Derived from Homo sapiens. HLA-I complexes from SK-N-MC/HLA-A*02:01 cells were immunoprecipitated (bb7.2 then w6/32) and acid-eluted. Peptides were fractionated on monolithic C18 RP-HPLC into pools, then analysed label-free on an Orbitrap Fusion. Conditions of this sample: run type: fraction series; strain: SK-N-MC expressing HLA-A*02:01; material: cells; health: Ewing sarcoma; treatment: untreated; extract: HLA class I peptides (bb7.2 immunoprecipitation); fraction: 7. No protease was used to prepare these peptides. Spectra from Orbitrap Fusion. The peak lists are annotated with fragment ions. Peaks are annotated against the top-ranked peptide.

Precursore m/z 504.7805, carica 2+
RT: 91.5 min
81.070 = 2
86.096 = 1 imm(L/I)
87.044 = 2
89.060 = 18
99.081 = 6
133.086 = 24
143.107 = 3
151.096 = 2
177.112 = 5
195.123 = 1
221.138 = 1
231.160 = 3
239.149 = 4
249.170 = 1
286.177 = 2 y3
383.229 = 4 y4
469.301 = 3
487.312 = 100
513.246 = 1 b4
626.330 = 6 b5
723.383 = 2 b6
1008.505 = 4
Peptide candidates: {"HLDFLPPGL": "fairly confident, 90%"}
Elemental formula: C49H73N11O12
Calculated monoisotopic mass: 1007.5440 Da
Precursor mass error: +2.4 ppm
Share of listed intensity explained: 8%
Backbone bonds with an ion: 3 of 8
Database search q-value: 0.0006
Species: Homo sapiens
Order not fixed by the main ion series: H1-F4, P7-L9